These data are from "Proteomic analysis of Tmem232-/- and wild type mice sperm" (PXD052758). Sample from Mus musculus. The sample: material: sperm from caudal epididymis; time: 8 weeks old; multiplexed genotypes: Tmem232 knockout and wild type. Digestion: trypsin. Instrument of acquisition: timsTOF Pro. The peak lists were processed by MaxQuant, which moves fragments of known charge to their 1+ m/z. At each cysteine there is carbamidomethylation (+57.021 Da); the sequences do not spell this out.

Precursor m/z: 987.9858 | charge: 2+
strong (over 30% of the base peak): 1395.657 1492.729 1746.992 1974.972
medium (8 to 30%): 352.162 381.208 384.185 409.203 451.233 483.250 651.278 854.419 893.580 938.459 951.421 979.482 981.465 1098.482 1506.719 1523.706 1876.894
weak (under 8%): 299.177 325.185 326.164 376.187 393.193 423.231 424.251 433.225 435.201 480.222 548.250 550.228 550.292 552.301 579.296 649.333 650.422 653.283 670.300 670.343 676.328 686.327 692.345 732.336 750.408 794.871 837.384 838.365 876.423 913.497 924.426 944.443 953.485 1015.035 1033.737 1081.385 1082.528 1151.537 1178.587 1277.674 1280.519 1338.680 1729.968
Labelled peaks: y3 393.193 | y6 692.345 | y8 924.426 | y9 981.465 | y11 1151.537 | y13 1395.657 | y14 1492.729 | y18²⁺ 938.459 | b3 325.185 | b5 483.250 | p-NH3²⁺ 979.482 | p 1974.972 | PQGT internal 384.185
Top hit: VPQGTPPFAVGTMLADMSR
Confidence: probable
Modified residues: none; Protein: Spermatogenesis associated 31 subfamily D, member 1D (Spata31d1d, E9Q5W2); Residues: 1209-1227
Apparently also in the isolation window: GFFVQPTVFSNVTDEMR/2 at m/z 987.47, with y3 435.201 | b4 451.233 | y4 550.228 | b5 579.296 | y5 651.278 | y8 951.421 | y9 1098.482 | y13 1523.706